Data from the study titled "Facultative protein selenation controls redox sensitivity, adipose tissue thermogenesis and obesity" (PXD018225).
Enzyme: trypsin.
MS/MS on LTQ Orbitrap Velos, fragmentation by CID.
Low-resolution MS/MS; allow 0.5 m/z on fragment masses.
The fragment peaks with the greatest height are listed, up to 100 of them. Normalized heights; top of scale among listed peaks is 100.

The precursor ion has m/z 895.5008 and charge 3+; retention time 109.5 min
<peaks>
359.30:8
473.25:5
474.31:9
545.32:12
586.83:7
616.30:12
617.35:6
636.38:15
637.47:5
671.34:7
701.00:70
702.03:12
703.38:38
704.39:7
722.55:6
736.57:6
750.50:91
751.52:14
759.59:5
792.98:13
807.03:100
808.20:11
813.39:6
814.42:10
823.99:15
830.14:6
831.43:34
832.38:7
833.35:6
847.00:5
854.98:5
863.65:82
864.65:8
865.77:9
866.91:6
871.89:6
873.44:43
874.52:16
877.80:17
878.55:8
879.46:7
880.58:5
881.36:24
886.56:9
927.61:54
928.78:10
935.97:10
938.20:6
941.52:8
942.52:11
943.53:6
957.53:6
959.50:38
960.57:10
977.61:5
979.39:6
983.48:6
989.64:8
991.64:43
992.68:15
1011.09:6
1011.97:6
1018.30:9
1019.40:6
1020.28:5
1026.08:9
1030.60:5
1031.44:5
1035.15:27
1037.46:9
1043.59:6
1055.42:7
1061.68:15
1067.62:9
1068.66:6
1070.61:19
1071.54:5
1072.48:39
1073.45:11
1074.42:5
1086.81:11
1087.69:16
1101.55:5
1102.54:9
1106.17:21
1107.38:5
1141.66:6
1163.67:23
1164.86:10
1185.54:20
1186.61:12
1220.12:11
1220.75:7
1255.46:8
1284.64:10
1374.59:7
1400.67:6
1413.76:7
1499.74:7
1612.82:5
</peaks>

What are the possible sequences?
[+229.1629]-ERVETLSQVEVILQQSAADIAR - high, 99%

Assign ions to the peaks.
[(474.31, "y4"), (545.32, "y5"), (616.30, "y6"), (703.38, "y7"), (831.43, "y8"), (959.50, "y9"), (1072.48, "y10"), (1185.54, "y11"), (1284.64, "y12"), (1413.76, "y13"), (957.53, "b6"), (586.83, "b8++"), (636.38, "b9++"), (1400.67, "b10"), (701.00, "b10++"), (1499.74, "b11"), (750.50, "b11++"), (1612.82, "b12"), (807.03, "b12++"), (863.65, "b13++"), (927.61, "b14++"), (991.64, "b15++"), (1035.15, "b16++"), (1070.61, "b17++"), (1106.17, "b18++"), (1220.12, "b20++"), (813.39, "y8-H2O"), (814.42, "y8-NH3"), (941.52, "y9-H2O"), (942.52, "y9-NH3"), (1026.08, "b16-H2O++"), (1061.68, "b17-H2O++"), (359.30, "y3 or b1"), (1163.67, "y21++ or b19++"), (617.35, "y6 isotope"), (704.39, "y7 isotope"), (832.38, "y8 isotope"), (943.53, "y9-NH3 isotope"), (960.57, "y9 isotope"), (1073.45, "y10 isotope"), (1186.61, "y11 isotope")]

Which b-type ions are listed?
b6, b8, b9, b10, b11, b12, b13, b14, b15, b16, b17, b18 and b20.